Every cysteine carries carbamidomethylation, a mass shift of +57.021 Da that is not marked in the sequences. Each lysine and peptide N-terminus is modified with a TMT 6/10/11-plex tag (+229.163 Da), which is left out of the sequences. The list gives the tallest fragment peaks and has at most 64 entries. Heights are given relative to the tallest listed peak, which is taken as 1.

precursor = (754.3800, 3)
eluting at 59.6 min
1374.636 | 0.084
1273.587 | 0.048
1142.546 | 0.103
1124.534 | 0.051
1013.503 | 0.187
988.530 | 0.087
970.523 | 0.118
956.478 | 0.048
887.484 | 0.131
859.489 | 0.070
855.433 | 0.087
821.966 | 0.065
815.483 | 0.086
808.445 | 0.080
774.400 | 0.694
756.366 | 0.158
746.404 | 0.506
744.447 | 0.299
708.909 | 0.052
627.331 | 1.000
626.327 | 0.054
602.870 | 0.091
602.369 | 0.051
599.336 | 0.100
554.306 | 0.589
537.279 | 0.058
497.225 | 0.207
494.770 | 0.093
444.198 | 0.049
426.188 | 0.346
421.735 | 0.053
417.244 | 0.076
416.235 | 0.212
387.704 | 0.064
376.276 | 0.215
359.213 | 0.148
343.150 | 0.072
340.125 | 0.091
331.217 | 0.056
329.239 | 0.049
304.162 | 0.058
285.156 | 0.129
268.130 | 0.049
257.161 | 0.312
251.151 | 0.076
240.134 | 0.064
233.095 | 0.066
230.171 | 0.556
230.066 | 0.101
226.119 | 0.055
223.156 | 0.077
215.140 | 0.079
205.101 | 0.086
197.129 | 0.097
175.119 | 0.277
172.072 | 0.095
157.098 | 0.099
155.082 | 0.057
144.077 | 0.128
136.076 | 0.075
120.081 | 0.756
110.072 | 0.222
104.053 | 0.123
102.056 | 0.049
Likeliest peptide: EGPNFITMEGTVSDHIER
Confidence: 99%
Modifications: only the fixed ones
Formula: C94[13C]4H154N25[15N]O33S
Calculated monoisotopic mass: 2260.0997 Da
Source protein: Phosphorylase b kinase regulatory subunit beta (Phkb, Q7TSH2)
Taxon: Mus musculus
Measured neutral mass: 2260.118 Da
Ions assigned: b4 = 627.331 | imm(F) = 120.081 | b5 = 774.400 | y4 = 554.306 | tag ion = 230.171 | a5 = 746.404 | y1 = 175.119 | imm(H) = 110.072 | b2 = 416.235 | y9 = 1013.503 | y6 = 756.366 | b1 = 359.213 | b6 = 887.484 | imm(M) = 104.053 | b7-H2O = 970.523 | y10 = 1142.546 | a4 = 599.336 | internal IT-H2O = 197.129 | internal SDH = 340.125 | y7 = 855.433 | b7 = 988.530 | internal TM-CO = 205.101 | y12 = 1374.636 | internal IT = 215.140 | internal HI-CO = 223.156 | y3 = 417.244 | internal HI = 251.151 | a6 = 859.489 | internal TM = 233.095 | y2 = 304.162 | y4-NH3 = 537.279 | internal GP = 155.082 | a1 = 331.217 | y10-H2O = 1124.534 | imm(E) = 102.056 | y8 = 956.478 | y11 = 1273.587

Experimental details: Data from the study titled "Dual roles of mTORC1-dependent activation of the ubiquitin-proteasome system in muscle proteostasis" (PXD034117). Taxon: Mus musculus. Experimental condition: material: skeletal muscle. enzyme=trypsin. Acquisition instrument: Q Exactive HF.